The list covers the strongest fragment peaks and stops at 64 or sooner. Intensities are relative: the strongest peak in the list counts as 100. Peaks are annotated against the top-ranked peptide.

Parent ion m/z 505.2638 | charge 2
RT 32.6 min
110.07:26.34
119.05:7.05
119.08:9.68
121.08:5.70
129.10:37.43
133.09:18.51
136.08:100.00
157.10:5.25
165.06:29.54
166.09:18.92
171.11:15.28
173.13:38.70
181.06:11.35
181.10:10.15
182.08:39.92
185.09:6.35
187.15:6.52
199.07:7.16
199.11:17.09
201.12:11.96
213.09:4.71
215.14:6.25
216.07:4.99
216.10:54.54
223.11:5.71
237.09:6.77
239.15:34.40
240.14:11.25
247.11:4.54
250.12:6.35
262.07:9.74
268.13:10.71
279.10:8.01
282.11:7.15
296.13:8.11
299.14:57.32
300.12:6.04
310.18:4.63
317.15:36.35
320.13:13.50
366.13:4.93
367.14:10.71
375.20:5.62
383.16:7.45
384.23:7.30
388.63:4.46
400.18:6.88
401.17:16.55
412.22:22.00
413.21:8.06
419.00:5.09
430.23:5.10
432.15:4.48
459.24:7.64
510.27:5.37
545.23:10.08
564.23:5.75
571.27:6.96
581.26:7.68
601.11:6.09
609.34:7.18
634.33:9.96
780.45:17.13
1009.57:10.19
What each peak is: 136.08 immonium Y, 173.13 a2, 182.08 y1, 201.12 b2, 310.18 y2, 413.21 internal-PSVE
Best candidate: SLSPSVEKY [fair]
Measured neutral mass: 1008.513 Da
Apparently also in the isolation window: SQTLPTSNY [z=2] - 216.10 b2, 296.13 y2, 317.15 b3, 383.16 y3, 430.23 b4, 581.26 y5

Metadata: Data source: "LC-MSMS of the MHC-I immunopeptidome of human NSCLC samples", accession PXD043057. Source species: Homo sapiens. Conditions of this sample: material: lung tumor tissue; clinical group: non-small cell lung carcinoma; extract: MHC class I immunoprecipitation (W6/32), eluted peptides. Enzyme field: none; sample not digested. MS used: orbitrap.